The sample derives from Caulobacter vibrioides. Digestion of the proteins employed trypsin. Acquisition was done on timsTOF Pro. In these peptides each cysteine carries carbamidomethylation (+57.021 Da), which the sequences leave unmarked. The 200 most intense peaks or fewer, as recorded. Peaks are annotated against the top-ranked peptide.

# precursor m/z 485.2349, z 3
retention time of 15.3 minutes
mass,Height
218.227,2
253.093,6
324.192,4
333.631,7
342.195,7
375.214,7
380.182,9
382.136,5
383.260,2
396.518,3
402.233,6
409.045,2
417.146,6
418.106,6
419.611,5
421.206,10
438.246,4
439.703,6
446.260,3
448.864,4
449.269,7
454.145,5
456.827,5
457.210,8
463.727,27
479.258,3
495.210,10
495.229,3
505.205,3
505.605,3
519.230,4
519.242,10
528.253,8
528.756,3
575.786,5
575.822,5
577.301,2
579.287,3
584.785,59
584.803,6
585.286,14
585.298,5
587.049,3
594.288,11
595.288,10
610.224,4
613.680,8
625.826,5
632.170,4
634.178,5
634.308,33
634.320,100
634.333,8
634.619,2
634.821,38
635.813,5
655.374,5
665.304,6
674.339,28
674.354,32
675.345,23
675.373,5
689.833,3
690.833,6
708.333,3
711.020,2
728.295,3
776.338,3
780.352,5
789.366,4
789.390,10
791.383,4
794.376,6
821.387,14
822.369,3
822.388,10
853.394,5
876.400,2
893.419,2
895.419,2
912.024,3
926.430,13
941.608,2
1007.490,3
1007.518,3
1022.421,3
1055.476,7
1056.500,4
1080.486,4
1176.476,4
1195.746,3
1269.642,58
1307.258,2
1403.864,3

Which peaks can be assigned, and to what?
ion	m/z
y4	446.260
y5 +M	577.301
y6 +P	674.354
y7 +D	789.390
y8 +H	926.430
y8++	463.727
y9 +E	1055.476
y9++	528.253
y10++ +L	584.785
y11++ +V	634.320
b7	780.352
y9-H2O++	519.242
y10-H2O++	575.786
y12-H2O++	689.833
int(EHD)	382.136
int(VLEH)	479.258
y9++ M+1	528.756
y10++ M+1	585.286
y11++ M+1	634.821

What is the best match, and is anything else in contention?
GEVLEHDPMALDK, 99%

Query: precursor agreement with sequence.
Theory gives m/z 485.2379; the error is then -6.2 ppm.

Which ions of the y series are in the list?
y4, y5, y6, y7, y8, y9, y10 and y11.

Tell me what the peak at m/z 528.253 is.
The ion observed at m/z 528.253 is y9++. It represents the last 9 residues (EHDPMALDK), charge 2+.

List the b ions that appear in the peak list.
b7.